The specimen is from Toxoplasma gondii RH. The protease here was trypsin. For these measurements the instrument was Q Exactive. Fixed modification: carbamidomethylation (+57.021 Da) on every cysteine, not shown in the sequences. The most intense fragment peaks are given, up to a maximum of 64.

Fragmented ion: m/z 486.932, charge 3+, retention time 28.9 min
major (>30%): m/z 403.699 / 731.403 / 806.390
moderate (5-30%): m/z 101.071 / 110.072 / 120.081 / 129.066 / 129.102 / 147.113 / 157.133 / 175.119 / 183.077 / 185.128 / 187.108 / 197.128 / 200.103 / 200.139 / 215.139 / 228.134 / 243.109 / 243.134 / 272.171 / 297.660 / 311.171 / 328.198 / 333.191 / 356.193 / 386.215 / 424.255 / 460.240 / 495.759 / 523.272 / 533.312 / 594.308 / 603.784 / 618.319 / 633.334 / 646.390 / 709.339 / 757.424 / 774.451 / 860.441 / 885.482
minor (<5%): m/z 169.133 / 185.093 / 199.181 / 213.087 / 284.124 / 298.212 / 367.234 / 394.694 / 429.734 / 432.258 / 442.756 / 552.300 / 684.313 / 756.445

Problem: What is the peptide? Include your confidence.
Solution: GANLIALPDAHNPR
Estimated confidence: near certain
Competing matches: none in contention

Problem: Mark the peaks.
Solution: 101.071 = a(2) | 110.072 = Imm-H | 129.066 = b(2) | 157.133 = internal IA-CO | 175.119 = y(1) | 185.093 = internal PD-CO | 185.128 = internal IA | 200.139 = internal NL-CO | 213.087 = internal PD | 228.134 = internal NL | 243.109 = b(3) | 272.171 = y(2) | 284.124 = internal PDA | 297.660 = y(5)++ | 298.212 = internal LIA | 328.198 = a(4) | 356.193 = b(4) | 386.215 = y(3) | 394.694 = y(7)-H2O++ | 403.699 = y(7)++ | 460.240 = y(8)++ | 495.759 = y(9)++ | 523.272 = y(4) | 552.300 = y(10)++ | 594.308 = y(5) | 709.339 = y(6) | 806.390 = y(7)

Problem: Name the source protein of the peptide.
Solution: Protein kinase (TGVEG_231070, V4ZUB4), residues 1064 to 1077 (other genes whose proteins hold it: 1).

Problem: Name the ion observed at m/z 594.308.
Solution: m/z 594.308 is labelled y(5), which refers to the last 5 residues (AHNPR), charge 1+.